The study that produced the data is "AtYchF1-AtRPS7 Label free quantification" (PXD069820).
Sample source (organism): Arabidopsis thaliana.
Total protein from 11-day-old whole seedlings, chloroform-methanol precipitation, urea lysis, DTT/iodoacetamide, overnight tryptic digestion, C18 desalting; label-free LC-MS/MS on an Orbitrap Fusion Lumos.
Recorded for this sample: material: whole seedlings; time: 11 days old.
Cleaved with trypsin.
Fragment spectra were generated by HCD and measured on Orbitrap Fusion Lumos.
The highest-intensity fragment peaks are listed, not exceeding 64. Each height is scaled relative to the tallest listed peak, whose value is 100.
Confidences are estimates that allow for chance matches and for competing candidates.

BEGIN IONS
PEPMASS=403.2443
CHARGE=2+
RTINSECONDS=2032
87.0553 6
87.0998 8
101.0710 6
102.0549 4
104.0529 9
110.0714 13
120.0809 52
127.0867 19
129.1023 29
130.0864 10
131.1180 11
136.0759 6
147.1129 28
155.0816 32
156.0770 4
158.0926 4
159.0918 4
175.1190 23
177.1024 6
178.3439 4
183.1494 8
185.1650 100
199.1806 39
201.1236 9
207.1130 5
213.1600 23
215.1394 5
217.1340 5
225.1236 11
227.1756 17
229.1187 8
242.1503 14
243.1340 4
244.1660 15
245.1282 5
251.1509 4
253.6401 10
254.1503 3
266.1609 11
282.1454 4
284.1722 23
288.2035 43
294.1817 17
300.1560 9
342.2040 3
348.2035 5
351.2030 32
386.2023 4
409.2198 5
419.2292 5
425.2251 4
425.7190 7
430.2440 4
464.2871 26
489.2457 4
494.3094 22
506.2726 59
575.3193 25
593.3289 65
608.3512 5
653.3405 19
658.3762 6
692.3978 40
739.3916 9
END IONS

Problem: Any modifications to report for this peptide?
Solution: None.

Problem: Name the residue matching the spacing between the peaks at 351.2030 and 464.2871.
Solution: The residue mass of leucine or isoleucine (L/I) is 113.0841, which matches the gap of 113.0841.

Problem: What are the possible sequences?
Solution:
- LVELGFK: 99%

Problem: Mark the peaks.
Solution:
102.0549 imm(E)
120.0809 imm(F)
129.1023 y1-H2O+
130.0864 y1-NH3+
147.1129 y1+
185.1650 a2+
201.1236 VE-CO internal
213.1600 b2+
215.1394 EL-CO internal
225.1236 EL-H2O internal
229.1187 VE internal
243.1340 EL internal
282.1454 ELG-H2O internal
294.1817 y2+
300.1560 ELG internal
342.2040 b3+
351.2030 y3+
464.2871 y4+
575.3193 y5-H2O+
593.3289 y5+
692.3978 y6+